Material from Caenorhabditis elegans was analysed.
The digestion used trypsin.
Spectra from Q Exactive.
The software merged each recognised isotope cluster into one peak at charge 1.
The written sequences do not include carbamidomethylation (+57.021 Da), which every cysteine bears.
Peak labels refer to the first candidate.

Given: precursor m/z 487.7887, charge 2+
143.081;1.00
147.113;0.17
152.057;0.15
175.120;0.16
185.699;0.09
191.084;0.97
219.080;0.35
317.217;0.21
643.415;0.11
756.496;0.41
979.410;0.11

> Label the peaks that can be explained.
147.113 = y1, 191.084 = a2, 219.080 = b2, 317.217 = y3, 643.415 = y6, 756.496 = y7

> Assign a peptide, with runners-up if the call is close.
SMLNVIGLK - 99%

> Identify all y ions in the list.
y1, y3, y6 and y7.